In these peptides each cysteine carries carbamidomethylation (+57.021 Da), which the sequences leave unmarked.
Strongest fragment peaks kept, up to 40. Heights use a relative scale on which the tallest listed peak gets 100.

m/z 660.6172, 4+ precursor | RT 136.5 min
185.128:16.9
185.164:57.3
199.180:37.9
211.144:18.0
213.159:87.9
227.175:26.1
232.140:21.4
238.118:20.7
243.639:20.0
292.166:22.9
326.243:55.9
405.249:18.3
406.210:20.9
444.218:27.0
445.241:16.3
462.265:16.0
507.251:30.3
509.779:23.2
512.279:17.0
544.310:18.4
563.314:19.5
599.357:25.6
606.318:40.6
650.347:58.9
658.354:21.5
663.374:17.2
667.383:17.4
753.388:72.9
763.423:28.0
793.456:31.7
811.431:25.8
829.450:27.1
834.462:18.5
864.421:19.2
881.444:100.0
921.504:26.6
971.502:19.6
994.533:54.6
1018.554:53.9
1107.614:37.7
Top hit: TPVFVSPTPPPPPPPLPSALSTSSLR (prob. 0.90)
Modifications: none
Precursor mass error: +1.0 ppm
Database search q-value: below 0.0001
Organism: Mus musculus
Residues whose order the peaks leave open: T1-F4, S6-T8, P14-L16, S23-R26
Annotation: 650.347 (y6), 1018.554 (y10), 763.423 (y7), 829.450 (b8), 921.504 (y9), 811.431 (b8-H2O), 599.357 (internal PPPPPL), 509.779 (y10(2+)), 292.166 (internal PPP), 563.314 (y5), 834.462 (y8), 544.310 (b5), 405.249 (internal PPPL), 663.374 (y13(2+)), 445.241 (b4), 462.265 (y4)
Another precursor seems to contribute: VLLLQFVTGSSR, charge 2, m/z 660.39; its peaks: 213.159 (b2), 326.243 (b3), 507.251 (y5), 606.318 (y6), 753.388 (y7), 881.444 (y8), 994.533 (y9), 1107.614 (y10)

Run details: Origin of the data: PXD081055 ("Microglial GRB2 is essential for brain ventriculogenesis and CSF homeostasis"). Sample organism: Mus musculus. The study asks how loss of the adaptor protein GRB2 in microglia affects brain development and cerebrospinal fluid homeostasis. Whole brains from control (Grb2 fl/fl) mice and hydrocephalic mice with microglia-specific Grb2 deletion (Cx3cr1-Cre Grb2 fl/fl) were compared by label-free proteomics. Cleaved with trypsin. MS instrument: Q Exactive Plus | fragmentation: HCD.